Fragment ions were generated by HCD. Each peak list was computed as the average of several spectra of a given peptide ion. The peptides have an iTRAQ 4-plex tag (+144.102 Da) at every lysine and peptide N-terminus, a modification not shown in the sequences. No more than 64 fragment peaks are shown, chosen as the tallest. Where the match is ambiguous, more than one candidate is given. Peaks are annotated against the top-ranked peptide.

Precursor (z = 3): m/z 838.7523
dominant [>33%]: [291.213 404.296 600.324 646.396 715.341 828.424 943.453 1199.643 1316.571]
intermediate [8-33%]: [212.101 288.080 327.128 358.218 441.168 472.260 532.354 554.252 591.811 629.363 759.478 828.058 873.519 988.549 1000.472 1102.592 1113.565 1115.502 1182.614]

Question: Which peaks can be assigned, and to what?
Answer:
m/z 291.213: y1+ +K
m/z 404.296: y2+ +L
m/z 532.354: y3+ +Q
m/z 646.396: y4+ +N
m/z 759.478: y5+ +I
m/z 873.519: y6+ +N
m/z 988.549: y7+ +D
m/z 1102.592: y8+ +N
m/z 1199.643: y9+ +P
m/z 600.324: y9++
m/z 358.218: b2+ +NV
m/z 472.260: b3+ +N
m/z 715.341: b5+ +EN
m/z 828.424: b6+ +L
m/z 629.363: y4-NH3+
m/z 1182.614: y9-NH3+
m/z 591.811: y9-NH3++
m/z 212.101: NP internal
m/z 327.128: PND internal
m/z 441.168: NPND internal
m/z 554.252: PNDNI internal

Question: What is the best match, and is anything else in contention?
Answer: NVNENLNGDSNPNDNINQLK
P(correct): 99%

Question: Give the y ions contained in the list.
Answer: y1, y2, y3, y4, y5, y6, y7, y8 and y9.